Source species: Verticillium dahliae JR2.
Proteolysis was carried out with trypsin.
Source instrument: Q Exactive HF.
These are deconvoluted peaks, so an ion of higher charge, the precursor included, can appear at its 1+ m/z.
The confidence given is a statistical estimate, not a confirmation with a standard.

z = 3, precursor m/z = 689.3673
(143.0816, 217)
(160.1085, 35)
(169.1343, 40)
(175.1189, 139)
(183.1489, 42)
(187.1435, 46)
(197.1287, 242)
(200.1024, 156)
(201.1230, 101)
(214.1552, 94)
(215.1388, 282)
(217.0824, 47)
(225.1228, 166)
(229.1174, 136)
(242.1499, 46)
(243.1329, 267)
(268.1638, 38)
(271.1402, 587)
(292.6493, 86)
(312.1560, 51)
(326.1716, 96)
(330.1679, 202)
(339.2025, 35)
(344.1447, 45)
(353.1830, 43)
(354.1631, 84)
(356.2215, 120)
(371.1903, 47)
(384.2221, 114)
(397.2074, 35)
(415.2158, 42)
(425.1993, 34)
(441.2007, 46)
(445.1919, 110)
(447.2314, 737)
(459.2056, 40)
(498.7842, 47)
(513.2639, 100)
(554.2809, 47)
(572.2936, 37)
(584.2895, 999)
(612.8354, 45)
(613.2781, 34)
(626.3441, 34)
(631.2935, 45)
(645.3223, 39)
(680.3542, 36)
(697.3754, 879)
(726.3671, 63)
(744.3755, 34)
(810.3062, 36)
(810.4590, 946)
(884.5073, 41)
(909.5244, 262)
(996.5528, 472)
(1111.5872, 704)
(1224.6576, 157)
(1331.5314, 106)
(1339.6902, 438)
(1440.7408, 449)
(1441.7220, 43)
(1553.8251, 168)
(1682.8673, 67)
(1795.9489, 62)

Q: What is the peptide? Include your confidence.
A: AAQLELTDLDSVILHGGASR
Confidence: near certain, 99%

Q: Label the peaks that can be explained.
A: {"y6": 584.2895, "y8": 810.4590, "y7": 697.3754, "y5": 447.2314, "y11": 1111.5872, "b3": 271.1402, "y10": 996.5528, "y14": 1440.7408, "y13": 1339.6902, "internal LT": 215.1388, "internal LE": 243.1329, "y9": 909.5244, "internal LT-18": 197.1287, "b2": 143.0816, "internal LTD": 330.1679, "y15": 1553.8251, "internal LE-18": 225.1228, "y12": 1224.6576, "internal AQ": 200.1024, "y1": 175.1189, "internal DL": 229.1174, "b4": 384.2221, "internal TDLD": 445.1919, "internal DL-28": 201.1230, "b5": 513.2639, "internal QL-28": 214.1552, "y6^2+": 292.6493, "y16": 1682.8673, "y17": 1795.9489, "internal LTD-18": 312.1560, "y10^2+": 498.7842, "internal TD": 217.0824, "internal QLE": 371.1903, "internal QL": 242.1499, "internal LT-28": 187.1435, "y12^2+": 612.8354, "internal DLD": 344.1447, "internal QLE-18": 353.1830, "internal LDSV": 415.2158, "internal ELTD": 459.2056, "y7-17": 680.3542, "b6": 626.3441}

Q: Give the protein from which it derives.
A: Stress protein ORP150 (BJF96_g4073, A0AA45AMW7), residues 390 to 409; the same sequence is also encoded elsewhere (other genes: 1).

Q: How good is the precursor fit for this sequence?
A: The theoretical value, m/z 689.3674, yields a relative error of -0.2 ppm.